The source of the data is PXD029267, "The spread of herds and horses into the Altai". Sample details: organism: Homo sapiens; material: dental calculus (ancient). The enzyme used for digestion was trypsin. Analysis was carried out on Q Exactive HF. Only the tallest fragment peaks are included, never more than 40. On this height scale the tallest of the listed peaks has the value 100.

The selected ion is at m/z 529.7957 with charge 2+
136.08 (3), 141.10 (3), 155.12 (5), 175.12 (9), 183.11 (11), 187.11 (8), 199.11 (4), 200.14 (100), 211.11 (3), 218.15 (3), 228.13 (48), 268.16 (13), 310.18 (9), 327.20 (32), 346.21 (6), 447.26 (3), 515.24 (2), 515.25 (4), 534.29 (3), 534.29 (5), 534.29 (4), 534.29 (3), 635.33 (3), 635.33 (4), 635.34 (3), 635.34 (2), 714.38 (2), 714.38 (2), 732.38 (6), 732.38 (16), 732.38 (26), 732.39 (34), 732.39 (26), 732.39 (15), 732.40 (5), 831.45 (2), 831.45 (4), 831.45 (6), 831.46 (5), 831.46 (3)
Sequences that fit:
1) NLVPTSTGAAK - secure
Formula: C45H79N13O16; Monoisotopic mass: 1057.5768 Da; Mass error: +0.1 ppm; Peptide ends: one end was not made by the enzyme
Peak labels: {"200.14": "a2", "228.13": "b2", "732.39": "y8", "327.20": "b3", "310.18": "b3-NH3", "346.21": "y4", "831.46": "y9", "534.29": "y6", "515.25": "internal PTSTGA", "199.11": "internal PT", "635.34": "y7", "447.26": "y5", "211.11": "b2-NH3", "218.15": "y2", "714.38": "y8-H2O"}